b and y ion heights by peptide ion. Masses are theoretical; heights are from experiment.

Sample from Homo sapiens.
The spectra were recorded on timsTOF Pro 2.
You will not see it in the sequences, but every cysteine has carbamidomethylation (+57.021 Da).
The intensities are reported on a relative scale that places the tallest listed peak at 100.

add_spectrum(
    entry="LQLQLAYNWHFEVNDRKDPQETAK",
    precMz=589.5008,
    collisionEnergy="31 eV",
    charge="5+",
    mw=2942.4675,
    moz=[355.234, 448.240, 483.293, 536.791, 673.352, 700.860, 838.916, 907.445, 1139.038, 1187.601],
    intensity=[44, 88, 5, 49, 38, 86, 38, 100, 31, 17],
    annotation=["b3", "y4", "b4", "y9^2", "y6", "y12^2", "y14^2", "y15^2", "y18^2", "y10"]
)

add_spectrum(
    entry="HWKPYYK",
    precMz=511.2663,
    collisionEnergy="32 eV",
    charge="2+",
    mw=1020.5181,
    moz=[310.176, 324.146, 452.240, 549.293, 570.292, 698.387, 712.357, 875.420, 884.466],
    intensity=[20, 31, 36, 20, 15, 100, 88, 17, 5],
    annotation=["y2", "b2", "b3", "b4", "y4", "y5", "b5", "b6", "y6"]
)

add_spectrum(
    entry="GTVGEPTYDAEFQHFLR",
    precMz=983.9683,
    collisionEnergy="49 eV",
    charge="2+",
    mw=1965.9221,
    moz=[315.166, 435.271, 444.209, 541.262, 572.330, 642.309, 700.389, 847.457, 920.400, 976.500, 1047.537, 1120.479, 1162.564, 1325.627, 1395.606, 1426.675, 1523.728, 1532.665, 1652.770],
    intensity=[38, 17, 46, 51, 100, 30, 46, 68, 35, 68, 71, 28, 51, 35, 47, 37, 50, 41, 33],
    annotation=["b4", "y3", "b5", "b6", "y4", "b7", "y5", "y6", "b9", "y7", "y8", "b11", "y9", "y10", "b13", "y11", "y12", "b14", "y13"]
)

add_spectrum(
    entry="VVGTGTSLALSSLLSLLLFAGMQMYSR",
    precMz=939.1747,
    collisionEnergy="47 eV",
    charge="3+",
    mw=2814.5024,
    moz=[684.313, 815.354, 872.375, 899.520, 943.412, 1090.481, 1203.565],
    intensity=[67, 100, 56, 71, 55, 53, 64],
    annotation=["y5", "y6", "y7", "b10", "y8", "y9", "y10"]
)

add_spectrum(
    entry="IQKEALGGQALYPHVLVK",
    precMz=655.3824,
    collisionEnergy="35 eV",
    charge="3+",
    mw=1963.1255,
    moz=[242.150, 298.200, 359.265, 370.245, 428.258, 458.334, 463.259, 484.800, 498.777, 499.287, 555.319, 570.325, 595.393, 641.369, 683.409, 692.445, 697.911, 740.430, 797.452, 855.509, 859.983, 861.999, 925.510, 968.593, 996.547, 1039.630, 1109.631, 1224.710, 1272.695, 1281.731, 1394.815],
    intensity=[43, 4, 37, 26, 40, 40, 52, 29, 75, 20, 35, 17, 22, 40, 24, 100, 38, 39, 8, 64, 34, 51, 34, 26, 30, 44, 28, 11, 19, 17, 4],
    annotation=["b2", "y5^2", "y3", "b3", "y7^2", "y4", "b9^2", "y8^2", "b10^2", "b4", "b11^2", "b5", "y5", "y12^2", "b6", "y6", "y13^2", "b7", "b8", "y7", "b16^2", "y16^2", "b9", "y8", "b10", "y9", "b11", "y11", "b12", "y12", "y13"]
)

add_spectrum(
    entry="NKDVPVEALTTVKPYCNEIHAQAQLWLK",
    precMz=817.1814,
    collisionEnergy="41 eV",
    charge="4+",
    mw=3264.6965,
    moz=[358.172, 427.224, 446.276, 457.241, 534.290, 547.809, 554.293, 559.360, 604.351, 782.404, 828.454, 853.441, 886.515, 887.441, 908.469, 935.967, 957.552, 965.491, 1000.015, 1030.012, 1049.549, 1067.573, 1094.611, 1150.596, 1168.621, 1190.602, 1307.178, 1405.239],
    intensity=[78, 53, 8, 45, 71, 64, 92, 67, 58, 8, 8, 80, 64, 38, 60, 82, 20, 92, 100, 84, 79, 84, 20, 67, 48, 100, 57, 83],
    annotation=["b3", "b8^2", "y3", "b4", "b10^2", "y9^2", "b5", "y4", "y10^2", "b7", "b15^2", "b8", "y7", "y14^2", "b16^2", "y15^2", "y8", "b17^2", "y16^2", "b18^2", "y17^2", "b10", "y9", "y19^2", "b11", "b21^2", "y22^2", "y24^2"]
)